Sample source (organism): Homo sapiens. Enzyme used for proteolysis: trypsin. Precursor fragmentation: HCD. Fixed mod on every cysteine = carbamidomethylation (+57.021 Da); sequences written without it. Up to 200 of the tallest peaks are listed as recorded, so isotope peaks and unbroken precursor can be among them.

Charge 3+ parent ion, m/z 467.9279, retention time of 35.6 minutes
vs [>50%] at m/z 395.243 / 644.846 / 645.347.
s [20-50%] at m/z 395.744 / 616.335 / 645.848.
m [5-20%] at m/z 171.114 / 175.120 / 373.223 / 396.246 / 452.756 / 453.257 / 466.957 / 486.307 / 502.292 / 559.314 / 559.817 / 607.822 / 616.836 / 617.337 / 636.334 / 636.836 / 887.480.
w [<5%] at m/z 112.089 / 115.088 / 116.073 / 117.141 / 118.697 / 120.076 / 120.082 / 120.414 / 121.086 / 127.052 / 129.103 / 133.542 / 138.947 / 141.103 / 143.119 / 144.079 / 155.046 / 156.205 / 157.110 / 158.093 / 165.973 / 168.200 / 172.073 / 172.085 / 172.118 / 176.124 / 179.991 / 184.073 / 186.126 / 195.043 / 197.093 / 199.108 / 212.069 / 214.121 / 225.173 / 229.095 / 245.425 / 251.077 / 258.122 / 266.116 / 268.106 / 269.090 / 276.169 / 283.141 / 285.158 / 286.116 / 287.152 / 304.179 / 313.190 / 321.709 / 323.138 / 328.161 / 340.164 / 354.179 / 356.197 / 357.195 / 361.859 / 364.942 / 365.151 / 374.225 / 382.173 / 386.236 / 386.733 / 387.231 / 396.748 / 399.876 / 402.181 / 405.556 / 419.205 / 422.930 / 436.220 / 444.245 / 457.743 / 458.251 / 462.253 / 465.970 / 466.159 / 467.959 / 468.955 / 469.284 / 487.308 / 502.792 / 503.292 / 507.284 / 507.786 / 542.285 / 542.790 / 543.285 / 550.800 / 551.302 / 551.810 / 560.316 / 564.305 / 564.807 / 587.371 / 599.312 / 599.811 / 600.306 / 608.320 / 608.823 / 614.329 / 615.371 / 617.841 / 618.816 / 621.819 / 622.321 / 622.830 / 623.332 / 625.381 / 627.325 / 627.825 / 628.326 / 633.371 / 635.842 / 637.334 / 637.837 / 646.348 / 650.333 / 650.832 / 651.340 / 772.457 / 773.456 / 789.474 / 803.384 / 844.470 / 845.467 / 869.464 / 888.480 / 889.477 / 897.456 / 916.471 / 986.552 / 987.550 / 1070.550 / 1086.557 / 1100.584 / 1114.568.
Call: LGNNVDFRIPTR - 99%
Molecular formula: C61H100N20O18
Theoretical neutral mass: 1400.7524 Da
Intensity explained: 88%
Taxon: Homo sapiens
Residues the ladder does not order: none
Assigned peaks: 112.089: immonium R-NH3, 120.082: immonium F, 121.086: immonium F M+1, 143.119: a2, 144.079: int. GN-CO, 157.110: y1-H2O, 158.093: y1-NH3, 171.114: b2, 172.073: int. GN, 172.118: b2 M+1, 175.120: y1, 176.124: y1 M+1, 186.126: int. NV-CO, 199.108: int. PT, 214.121: int. NV, 229.095: int. NN, 276.169: y2, 285.158: b3, 286.116: int. GNN, 304.179: int. FR, 321.709: y5^2, 356.197: y3-NH3, 373.223: y3, 374.225: y3 M+1, 382.173: b4-NH3, 386.236: y6-H2O^2, 386.733: y6-NH3^2, 387.231: y6-NH3^2 M+1, 395.243: y6^2, 395.744: y6^2 M+1, 396.246: y6^2 M+2, 396.748: y6^2 M+3, 419.205: int. DFR, 444.245: y7-NH3^2, 452.756: y7^2, 453.257: y7^2 M+1, 462.253: parent-NH3^3, 486.307: y4, 487.308: y4 M+1, 502.292: y8^2, 502.792: y8^2 M+1, 503.292: y8^2 M+2, 550.800: y9-NH3^2, 551.302: y9-NH3^2 M+1, 559.314: y9^2, 559.817: y9^2 M+1, 560.316: y9^2 M+2, 607.822: y10-NH3^2, 608.320: y10-NH3^2 M+1, 608.823: y10-NH3^2 M+2, 614.329: b11^2, 616.335: y10^2, 616.836: y10^2 M+1, 617.337: y10^2 M+2, 617.841: y10^2 M+3, 625.381: y5-NH3, 635.842: y11-H2O^2, 636.334: y11-NH3^2, 636.836: y11-NH3^2 M+1, 637.334: y11-NH3^2 M+2, 637.837: y11-NH3^2 M+3, 644.846: y11^2, 645.347: y11^2 M+1, 645.848: y11^2 M+2, 646.348: y11^2 M+3, 772.457: y6-NH3, 773.456: y6-NH3 M+1, 789.474: y6, 887.480: y7-NH3, 888.480: a8, 889.477: a8 M+1, 916.471: b8, 986.552: y8-NH3, 987.550: y8-NH3 M+1, 1100.584: y9-NH3